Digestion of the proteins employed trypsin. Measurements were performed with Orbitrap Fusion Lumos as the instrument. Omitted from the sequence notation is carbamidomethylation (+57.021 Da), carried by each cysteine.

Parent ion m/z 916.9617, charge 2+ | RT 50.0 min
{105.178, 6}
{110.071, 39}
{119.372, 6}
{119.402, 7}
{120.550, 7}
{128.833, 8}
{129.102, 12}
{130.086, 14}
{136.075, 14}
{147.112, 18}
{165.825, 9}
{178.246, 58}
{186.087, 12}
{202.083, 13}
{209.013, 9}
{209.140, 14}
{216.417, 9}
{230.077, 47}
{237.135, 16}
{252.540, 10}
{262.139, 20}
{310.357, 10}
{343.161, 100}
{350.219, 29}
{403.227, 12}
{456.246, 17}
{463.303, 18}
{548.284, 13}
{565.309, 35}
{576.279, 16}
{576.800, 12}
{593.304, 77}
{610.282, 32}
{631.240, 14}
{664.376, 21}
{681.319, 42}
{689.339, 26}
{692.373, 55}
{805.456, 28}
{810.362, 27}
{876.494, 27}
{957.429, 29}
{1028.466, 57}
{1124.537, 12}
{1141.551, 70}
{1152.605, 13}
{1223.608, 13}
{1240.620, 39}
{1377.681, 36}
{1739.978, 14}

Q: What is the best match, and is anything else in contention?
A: NDLLHVIAFEAGQYDK
Assignment confidence: confident, 99%

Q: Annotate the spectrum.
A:
ion	m/z
H immonium	110.071
y1-H2O	129.102
y1-NH3	130.086
Y immonium	136.075
y1	147.112
GQ internal	186.087
a2	202.083
HV-CO internal	209.140
b2	230.077
HV internal	237.135
y2	262.139
b3	343.161
LHV internal	350.219
b4	456.246
LLHV internal	463.303
a5	565.309
b5-NH3	576.279
b10²⁺	576.800
b5	593.304
y5	610.282
a6	664.376
y6	681.319
y12²⁺	689.339
b6	692.373
b7	805.456
y7	810.362
b8	876.494
y8	957.429
y9	1028.466
y10	1141.551
b10	1152.605
y11	1240.620
y12	1377.681